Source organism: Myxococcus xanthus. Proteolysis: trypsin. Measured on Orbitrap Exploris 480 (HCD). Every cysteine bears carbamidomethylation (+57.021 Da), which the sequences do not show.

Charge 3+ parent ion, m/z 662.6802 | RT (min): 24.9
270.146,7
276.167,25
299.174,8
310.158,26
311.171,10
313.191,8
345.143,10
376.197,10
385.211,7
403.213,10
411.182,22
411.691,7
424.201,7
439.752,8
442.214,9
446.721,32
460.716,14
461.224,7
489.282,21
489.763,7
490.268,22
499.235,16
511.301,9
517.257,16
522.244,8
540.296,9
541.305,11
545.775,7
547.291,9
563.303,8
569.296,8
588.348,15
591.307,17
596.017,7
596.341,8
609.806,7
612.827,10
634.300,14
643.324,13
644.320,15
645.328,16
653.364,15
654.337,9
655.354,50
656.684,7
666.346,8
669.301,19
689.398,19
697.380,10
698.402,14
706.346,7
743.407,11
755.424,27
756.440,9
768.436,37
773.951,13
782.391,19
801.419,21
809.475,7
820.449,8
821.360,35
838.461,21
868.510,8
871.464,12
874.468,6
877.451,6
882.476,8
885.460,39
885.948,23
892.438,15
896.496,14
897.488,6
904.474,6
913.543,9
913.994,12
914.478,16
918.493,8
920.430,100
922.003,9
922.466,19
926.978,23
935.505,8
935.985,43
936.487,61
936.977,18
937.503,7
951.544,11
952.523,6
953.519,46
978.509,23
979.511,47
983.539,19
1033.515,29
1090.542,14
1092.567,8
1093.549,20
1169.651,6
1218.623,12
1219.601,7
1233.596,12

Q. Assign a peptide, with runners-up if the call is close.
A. VHK[Biotin]DDVLGQLNRPATP
Confidence: very likely, 90%
Competing matches: none

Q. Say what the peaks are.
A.
270.146	y_3-H2O
299.174	LGQ internal
385.211	y_4
411.182	b_5++
439.752	y_8-H2O++
460.716	b_6++
517.257	b_7++
541.305	y_5
545.775	b_8++
563.303	a_3
591.307	b_3
609.806	b_9++
655.354	y_6
656.684	p-H2O+++
666.346	b_10++
706.346	b_4
768.436	y_7
801.419	b_12++
821.360	b_5
885.460	b_14++
892.438	a_6
896.496	y_8
920.430	b_6
926.978	b_15-H2O++
935.505	y_9-H2O
935.985	b_15++
936.487	y_9-NH3
953.519	y_9
1033.515	b_7
1090.542	b_8